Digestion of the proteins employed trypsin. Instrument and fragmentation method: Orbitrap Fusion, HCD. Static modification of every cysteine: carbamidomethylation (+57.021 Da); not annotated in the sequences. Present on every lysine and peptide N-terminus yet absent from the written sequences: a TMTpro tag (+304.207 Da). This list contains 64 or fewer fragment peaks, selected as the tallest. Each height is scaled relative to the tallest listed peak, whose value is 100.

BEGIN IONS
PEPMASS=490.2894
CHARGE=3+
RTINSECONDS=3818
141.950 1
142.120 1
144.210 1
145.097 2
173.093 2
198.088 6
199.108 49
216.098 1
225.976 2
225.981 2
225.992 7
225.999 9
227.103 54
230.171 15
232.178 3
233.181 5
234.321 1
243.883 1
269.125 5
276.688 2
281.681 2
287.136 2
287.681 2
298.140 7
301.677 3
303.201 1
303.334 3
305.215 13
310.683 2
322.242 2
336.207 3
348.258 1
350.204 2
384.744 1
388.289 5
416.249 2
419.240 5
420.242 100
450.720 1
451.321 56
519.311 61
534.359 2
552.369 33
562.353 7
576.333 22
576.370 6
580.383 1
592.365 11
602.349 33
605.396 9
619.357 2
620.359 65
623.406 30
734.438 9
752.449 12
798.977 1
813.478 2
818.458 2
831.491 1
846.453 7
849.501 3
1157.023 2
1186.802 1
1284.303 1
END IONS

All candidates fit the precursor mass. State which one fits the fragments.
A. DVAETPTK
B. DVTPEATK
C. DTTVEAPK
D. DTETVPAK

B - DVTPEATK.

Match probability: 0.99
Peak identities: internal-AT-28 145.10; internal-AT 173.09; internal-TP 199.11; internal-PE 227.10; y2^2 276.69; internal-PEA 298.14; y3-18^2 303.20; intact tag 305.22; y5-18^2 416.25; b1 420.24; y1 451.32; b2 519.31; y2-18 534.36; y2 552.37; a3 592.37; b3-18 602.35; y3-18 605.40; b3 620.36; y3 623.41; y4-18 734.44; y4 752.45; a5 818.46; y5-18 831.49; b5 846.45; y5 849.50